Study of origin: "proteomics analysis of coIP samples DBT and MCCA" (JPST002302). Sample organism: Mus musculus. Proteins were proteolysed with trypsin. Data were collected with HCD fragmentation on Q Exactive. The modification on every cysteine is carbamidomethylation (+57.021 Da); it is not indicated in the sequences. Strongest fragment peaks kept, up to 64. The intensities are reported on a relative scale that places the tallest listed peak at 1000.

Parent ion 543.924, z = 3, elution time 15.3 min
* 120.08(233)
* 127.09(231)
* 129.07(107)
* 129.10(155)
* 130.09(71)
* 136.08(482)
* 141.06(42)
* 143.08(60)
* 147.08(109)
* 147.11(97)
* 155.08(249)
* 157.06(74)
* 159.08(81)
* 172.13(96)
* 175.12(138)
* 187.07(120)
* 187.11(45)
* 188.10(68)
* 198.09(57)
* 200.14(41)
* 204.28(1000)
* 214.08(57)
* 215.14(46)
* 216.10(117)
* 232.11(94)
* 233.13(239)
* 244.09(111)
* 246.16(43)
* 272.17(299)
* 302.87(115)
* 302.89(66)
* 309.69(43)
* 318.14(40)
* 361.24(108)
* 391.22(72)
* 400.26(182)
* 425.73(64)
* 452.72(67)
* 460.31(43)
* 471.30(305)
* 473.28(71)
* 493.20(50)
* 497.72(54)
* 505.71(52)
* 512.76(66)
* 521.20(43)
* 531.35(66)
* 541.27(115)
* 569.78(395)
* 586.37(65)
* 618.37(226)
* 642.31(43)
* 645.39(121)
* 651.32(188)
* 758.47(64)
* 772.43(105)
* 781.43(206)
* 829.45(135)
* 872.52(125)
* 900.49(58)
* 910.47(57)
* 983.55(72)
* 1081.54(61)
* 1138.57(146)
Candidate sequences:
1. SSGPYGGGGQ(+0.98)YFAKPR	firm, 99%
Calculated mass: 1628.7583 Da
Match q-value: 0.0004
Source protein: Heterogeneous nuclear ribonucleoprotein A1 (Hnrnpa1, P49312)
Residues: 285-300
Precursor neutral mass: 1628.750 Da
Order not shown by the fragments: S1-P4
Peaks accounted for: 120.08 is immonium F, 127.09 is int GP-CO, 136.08 is immonium Y, 147.08 is a2, 155.08 is int GP, 157.06 is b2-H2O, 159.08 is int GQ(+0.98)-CO, 175.12 is y1, 187.07 is int GQ(+0.98), 200.14 is int AK, 214.08 is b3-H2O, 244.09 is int GGQ(+0.98), 272.17 is y2, 309.69 is y5(2+), 318.14 is int GPY, 391.22 is y6(2+), 400.26 is y3, 471.30 is y4, 512.76 is y9(2+), 541.27 is y10(2+), 569.78 is y11(2+), 618.37 is y5, 651.32 is y12(2+), 781.43 is y6, 910.47 is y7, 1081.54 is y10, 1138.57 is y11